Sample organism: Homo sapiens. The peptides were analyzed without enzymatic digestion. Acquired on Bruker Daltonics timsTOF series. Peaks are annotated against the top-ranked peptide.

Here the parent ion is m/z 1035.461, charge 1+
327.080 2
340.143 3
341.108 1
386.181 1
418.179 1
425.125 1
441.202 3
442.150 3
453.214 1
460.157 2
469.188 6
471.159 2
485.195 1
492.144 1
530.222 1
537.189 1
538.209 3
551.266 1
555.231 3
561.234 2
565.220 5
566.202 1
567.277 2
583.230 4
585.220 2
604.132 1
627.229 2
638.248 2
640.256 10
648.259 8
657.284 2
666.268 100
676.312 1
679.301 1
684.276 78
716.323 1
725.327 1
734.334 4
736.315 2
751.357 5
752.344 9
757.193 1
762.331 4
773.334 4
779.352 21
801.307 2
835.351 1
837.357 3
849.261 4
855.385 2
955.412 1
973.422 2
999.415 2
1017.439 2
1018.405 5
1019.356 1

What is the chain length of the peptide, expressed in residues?
It has 9 residues.

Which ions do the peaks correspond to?
340.14 -> b3 | 460.16 -> int DENT | 469.19 -> b4 | 555.23 -> a5 | 565.22 -> b5-H2O | 566.20 -> b5-NH3 | 567.28 -> y5 | 583.23 -> b5 | 666.27 -> b6-H2O | 684.28 -> b6 | 779.35 -> b7-H2O | 837.36 -> b8-NH3 | 1017.44 -> precursor-H2O

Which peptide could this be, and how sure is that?
(pyro)-QLDENTIGY
Estimated confidence: 99%
Other candidates: nothing close

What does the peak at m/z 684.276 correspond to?
Peak m/z 684.276 -> b6: the first 6 residues (QLDENT), charge 1+.

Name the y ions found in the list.
y5.

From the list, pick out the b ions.
b3, b4, b5 and b6.

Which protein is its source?
Pleckstrin homology domain-containing family A member 1 (PLEKHA1, Q9HB21), residues 214 to 222.